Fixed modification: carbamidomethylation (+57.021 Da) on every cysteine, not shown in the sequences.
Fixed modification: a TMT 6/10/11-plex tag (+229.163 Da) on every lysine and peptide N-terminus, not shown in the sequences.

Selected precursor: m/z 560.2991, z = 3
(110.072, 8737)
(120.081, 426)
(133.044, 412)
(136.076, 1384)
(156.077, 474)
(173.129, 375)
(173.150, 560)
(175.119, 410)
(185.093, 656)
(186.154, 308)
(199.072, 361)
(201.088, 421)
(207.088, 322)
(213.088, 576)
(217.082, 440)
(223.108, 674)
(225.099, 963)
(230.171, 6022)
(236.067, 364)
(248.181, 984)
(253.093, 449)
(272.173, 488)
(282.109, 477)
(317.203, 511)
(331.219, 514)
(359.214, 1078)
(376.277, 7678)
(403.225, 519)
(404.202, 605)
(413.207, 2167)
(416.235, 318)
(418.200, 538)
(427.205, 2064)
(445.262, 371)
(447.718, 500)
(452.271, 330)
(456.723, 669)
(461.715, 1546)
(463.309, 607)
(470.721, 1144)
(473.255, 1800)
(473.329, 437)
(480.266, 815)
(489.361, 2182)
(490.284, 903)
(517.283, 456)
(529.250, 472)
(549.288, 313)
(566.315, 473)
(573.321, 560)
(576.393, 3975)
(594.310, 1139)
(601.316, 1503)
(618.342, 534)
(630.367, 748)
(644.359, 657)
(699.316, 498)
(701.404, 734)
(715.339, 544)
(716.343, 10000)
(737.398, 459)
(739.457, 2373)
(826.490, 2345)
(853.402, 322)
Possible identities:
* ENQN[+0.9840]HSYSLK: 0.98
Mods: deamidation on N4 | Molecular formula: C67[13C]8H117N17[15N]2O24 | Monoisotopic mass: 1677.8728 Da | Precursor error: +1.6 ppm | Protein match: Integrin alpha-V (Itgav, P43406) | Protein positions: 938-947 | Organism: Mus musculus | Measured neutral mass: 1677.875 Da | Order taken from the database: none
Interpreted peaks:
  110.07 imm(H)
  136.08 imm(Y)
  207.09 internal-HS-H2O
  225.10 internal-HS
  230.17 cleaved tag
  253.09 internal-N[+0.9840]H
  331.22 a1
  359.21 b1
  376.28 y1
  418.20 b5-H2O++
  427.21 b5++
  445.26 a2
  461.72 b6-H2O++
  470.72 b6++
  473.26 b2
  489.36 y2
  573.32 a3
  576.39 y3
  601.32 b3
  699.32 b4-NH3
  716.34 b4
  739.46 y4
  826.49 y5
  853.40 b5

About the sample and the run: Sample species: Mus musculus. Recorded for this sample: strain: C57BL/6J; material: pancreatic islets.